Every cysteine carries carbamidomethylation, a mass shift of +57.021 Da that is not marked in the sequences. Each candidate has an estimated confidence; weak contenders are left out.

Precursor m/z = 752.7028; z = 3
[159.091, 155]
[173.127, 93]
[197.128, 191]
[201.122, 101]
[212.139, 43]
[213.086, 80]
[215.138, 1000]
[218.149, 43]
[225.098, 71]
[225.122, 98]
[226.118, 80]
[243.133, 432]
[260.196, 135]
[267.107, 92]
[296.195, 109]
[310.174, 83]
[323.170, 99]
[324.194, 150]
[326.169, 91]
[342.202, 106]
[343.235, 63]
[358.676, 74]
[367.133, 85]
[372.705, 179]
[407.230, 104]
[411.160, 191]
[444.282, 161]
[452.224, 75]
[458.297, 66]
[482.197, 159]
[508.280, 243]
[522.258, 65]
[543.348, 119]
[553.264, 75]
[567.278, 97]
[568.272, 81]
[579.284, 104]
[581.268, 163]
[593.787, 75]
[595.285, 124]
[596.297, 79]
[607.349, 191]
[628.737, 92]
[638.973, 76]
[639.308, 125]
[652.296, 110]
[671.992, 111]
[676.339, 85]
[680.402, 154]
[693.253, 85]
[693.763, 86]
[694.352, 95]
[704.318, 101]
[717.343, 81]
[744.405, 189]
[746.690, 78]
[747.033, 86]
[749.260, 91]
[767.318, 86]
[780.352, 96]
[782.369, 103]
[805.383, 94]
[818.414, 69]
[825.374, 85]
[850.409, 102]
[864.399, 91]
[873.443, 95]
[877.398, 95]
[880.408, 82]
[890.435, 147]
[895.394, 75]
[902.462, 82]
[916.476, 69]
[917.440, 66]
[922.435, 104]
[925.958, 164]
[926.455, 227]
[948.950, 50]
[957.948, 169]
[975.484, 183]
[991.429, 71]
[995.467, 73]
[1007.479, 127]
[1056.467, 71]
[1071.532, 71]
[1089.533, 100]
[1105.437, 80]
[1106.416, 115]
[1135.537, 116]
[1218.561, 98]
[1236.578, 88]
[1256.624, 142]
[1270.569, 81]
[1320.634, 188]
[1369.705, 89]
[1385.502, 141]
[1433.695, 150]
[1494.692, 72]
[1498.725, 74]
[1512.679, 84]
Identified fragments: y2 = 260.20 | y3 = 407.23 | y4 = 508.28 | y5 = 607.35 | y6 = 744.41 | y6^2 = 372.71 | y7 = 873.44 | y9 = 1135.54 | y9^2 = 568.27 | y11 = 1320.63 | y12 = 1433.70 | y12^2 = 717.34 | y14^2 = 850.41 | y16^2 = 922.44 | y17^2 = 957.95 | y17^3 = 638.97 | y18^2 = 1007.48 | y18^3 = 671.99 | b2 = 243.13 | b3 = 342.20 | b7 = 694.35 | b12 = 1236.58 | b14 = 1512.68 | b15^2 = 825.37 | y3-CH4SO = 343.24 | y4-CH4SO = 444.28 | y5-CH4SO = 543.35 | y6-CH4SO = 680.40 | y11-CH4SO = 1256.62 | y11-NH3^2 = 652.30 | y12-CH4SO = 1369.71 | y16-CH4SO^2 = 890.44 | y17-H2O^2 = 948.95 | b2-H2O = 225.12 | b3-H2O = 324.19 | b7-H2O = 676.34 | b8-H2O = 805.38 | b10-H2O = 975.48 | b12-H2O = 1218.56 | b14-H2O = 1494.69 | a2 = 215.14 | p-H2O^3 = 746.69 | p-NH3^3 = 747.03 | int. VT-CO = 173.13 | int. VT = 201.12 | int. SH = 225.10 | int. HE = 267.11 | int. GSHE = 411.16 | y17^3 iso1 = 639.31
Candidate: EIVAGSHELGQDFEHVTM(+15.99)LK, confident
Theoretical neutral mass: 2255.0892 Da
Share of listed intensity explained: 59%
Bond coverage: 15 of 19
From protein: Spectrin beta chain (MEDL_33066, A0A8S3SNE2)
Location: 1636-1655

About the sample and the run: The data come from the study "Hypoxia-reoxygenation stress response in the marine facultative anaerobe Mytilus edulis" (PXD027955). This sample is of Mytilus edulis origin. Experimental condition: material: digestive gland mitochondria; extract: phosphoprotein enrichment; treatment: normoxic control. Digestion protease: trypsin. Measured on Q Exactive.